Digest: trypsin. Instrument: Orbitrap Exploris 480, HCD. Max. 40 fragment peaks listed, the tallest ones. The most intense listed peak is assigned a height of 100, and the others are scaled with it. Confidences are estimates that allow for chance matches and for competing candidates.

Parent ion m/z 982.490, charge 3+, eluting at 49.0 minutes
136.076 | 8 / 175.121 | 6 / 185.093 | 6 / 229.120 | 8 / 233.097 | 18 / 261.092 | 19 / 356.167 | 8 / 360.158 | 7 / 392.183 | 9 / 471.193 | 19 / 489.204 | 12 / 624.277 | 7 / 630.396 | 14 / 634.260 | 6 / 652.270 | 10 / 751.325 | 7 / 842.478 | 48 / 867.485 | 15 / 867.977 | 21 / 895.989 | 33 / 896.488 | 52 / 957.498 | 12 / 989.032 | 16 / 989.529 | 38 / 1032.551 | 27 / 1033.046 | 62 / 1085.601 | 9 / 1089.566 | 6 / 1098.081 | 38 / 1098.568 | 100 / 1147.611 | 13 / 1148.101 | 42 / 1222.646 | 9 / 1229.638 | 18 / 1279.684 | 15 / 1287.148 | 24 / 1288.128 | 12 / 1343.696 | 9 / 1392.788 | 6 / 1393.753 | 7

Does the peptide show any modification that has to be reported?
No, none to report.

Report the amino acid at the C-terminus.
Arginine, symbol R.

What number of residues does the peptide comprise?
26 amino acid residues.

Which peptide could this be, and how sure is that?
EMLDYVMSWGPMLLGHKDPDVTAAIR, near certain

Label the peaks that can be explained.
136.08  Imm-Y
175.12  y1
229.12  internal LD
233.10  a2
261.09  b2
356.17  b3-H2O
360.16  internal MLD
392.18  internal LDY
471.19  b4-H2O
489.20  b4
624.28  a5
630.40  y6
634.26  b5-H2O
652.27  b5
842.48  y8
867.49  y16^2
895.99  y17^2
896.49  y17^2 iso1
957.50  y9
989.03  y18^2
1032.55  y19^2
1033.05  y19^2 iso1
1085.60  y10
1089.57  y20-NH3^2
1098.08  y20^2
1147.61  y21^2
1222.65  y11
1279.68  y12
1392.79  y13

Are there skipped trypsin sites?
Yes, 1: after K17.

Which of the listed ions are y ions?
y1, y6, y8, y9, y10, y11, y12, y13, y16, y17, y18, y19, y20 and y21.